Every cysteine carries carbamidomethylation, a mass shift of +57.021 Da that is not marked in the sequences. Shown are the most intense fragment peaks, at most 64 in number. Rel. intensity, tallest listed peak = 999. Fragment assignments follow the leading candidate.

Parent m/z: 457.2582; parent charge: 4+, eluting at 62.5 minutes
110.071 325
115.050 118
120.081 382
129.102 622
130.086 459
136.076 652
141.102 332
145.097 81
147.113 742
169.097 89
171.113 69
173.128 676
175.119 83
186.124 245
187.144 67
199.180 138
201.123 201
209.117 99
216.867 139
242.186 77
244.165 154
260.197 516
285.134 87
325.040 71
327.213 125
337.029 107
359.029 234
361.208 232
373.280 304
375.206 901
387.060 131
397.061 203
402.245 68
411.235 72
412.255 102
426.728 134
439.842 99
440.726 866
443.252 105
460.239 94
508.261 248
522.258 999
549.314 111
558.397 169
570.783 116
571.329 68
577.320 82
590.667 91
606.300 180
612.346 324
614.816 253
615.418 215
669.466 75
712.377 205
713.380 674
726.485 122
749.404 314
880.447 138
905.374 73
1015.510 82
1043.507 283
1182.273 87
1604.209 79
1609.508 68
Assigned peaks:
- immonium H, 110.071
- y1-H2O, 129.102
- y1-NH3, 130.086
- immonium Y, 136.076
- internal PA-CO, 141.102
- y1, 147.113
- internal PA, 169.097
- internal LG, 171.113
- y3++, 187.144
- y2-H2O, 242.186
- y2, 260.197
- b3, 327.213
- y3, 373.280
- b7++, 375.206
- internal PAK(gg), 411.235
- b8++, 440.726
- b9++, 522.258
- b10++, 570.783
- b11++, 606.300
- b6, 612.346
- y4, 615.418
- b7, 749.404
- b8, 880.447
- a9, 1015.510
- b9, 1043.507
Interpretation: RLGLGDHMYPAK(gg)ILK [0.99]
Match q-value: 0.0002; Neutral mass: 1825.004 Da; Order not shown by the fragments: R1-G3, L4-D6

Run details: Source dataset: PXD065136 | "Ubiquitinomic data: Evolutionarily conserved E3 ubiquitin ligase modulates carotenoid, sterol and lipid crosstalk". Sample organism: Phaffia rhodozyma. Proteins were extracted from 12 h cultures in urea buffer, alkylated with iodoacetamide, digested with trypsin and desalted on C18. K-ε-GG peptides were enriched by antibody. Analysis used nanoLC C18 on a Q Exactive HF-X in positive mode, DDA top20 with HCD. The sample: strain: CBS 6938; genotype: wild type; material: cells; time: 12 h culture; extract: K-ε-GG ubiquitin remnant peptide enrichment. Proteolytic enzyme: trypsin. MS/MS on Q Exactive HF-X, fragmentation by HCD.